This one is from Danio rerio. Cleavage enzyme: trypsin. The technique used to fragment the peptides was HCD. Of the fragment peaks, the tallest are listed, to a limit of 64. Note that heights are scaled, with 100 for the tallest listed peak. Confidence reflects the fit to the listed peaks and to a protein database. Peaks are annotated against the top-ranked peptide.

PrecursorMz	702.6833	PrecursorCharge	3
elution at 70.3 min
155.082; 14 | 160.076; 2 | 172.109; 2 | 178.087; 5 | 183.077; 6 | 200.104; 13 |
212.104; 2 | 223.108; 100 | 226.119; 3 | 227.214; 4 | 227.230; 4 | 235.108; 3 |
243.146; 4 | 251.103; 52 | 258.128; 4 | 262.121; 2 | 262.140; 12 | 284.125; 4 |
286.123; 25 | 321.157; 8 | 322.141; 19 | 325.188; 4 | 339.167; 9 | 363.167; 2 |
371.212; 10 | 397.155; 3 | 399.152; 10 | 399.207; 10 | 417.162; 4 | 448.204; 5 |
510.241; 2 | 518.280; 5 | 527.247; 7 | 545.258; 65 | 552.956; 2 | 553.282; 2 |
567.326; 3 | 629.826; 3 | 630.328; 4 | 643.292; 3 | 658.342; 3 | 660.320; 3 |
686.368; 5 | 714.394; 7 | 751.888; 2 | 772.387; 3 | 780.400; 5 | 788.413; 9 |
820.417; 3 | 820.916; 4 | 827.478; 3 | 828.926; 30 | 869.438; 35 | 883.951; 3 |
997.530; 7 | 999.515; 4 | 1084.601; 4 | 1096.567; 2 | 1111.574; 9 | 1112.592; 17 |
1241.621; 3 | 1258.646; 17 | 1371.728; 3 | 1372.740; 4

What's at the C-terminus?
Lysine (K)

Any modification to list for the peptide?
No modifications to list.

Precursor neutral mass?
2105.028 Da, i.e. (m/z − 1.00728) × 3.

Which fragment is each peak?
262.14 y2 +DK, 448.20 y4 +GE, 545.26 y5 +P, 658.34 y6 +I, 772.39 y7 +N, 869.44 y8 +P, 997.53 y9 +K, 1111.57 y10 +N, 1258.65 y11 +F, 629.83 y11++, 1371.73 y12 +I, 686.37 y12++, 751.89 y13++ +M, 780.40 y14++ +G, 828.93 y15++ +P, 251.10 b2 +SY, 322.14 b3 +A, 527.25 y5-H2O, 1241.62 y11-NH3, 820.42 y15-NH3++, 883.95 y16-H2O++, 820.92 b15-H2O++, 223.11 a2, 155.08 internal PG, 172.11 internal AQ-CO, 200.10 internal AQ, 212.10 internal PN, 226.12 internal QP, 235.11 internal YA, 243.15 internal NK, 262.12 internal FN, 284.13 internal PGE, 286.12 internal PGM, 325.19 internal PNI, 363.17 internal YAQ, 399.15 internal PGED, 399.21 internal PGMI, 660.32 internal PGMIFN, 630.33 y11++ isotope, 1372.74 y12 isotope

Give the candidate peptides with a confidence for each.
SYAQPGMIFNKPNIPGEDK, 99%

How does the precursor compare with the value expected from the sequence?
Calc. m/z 702.6823, error +1.4 ppm.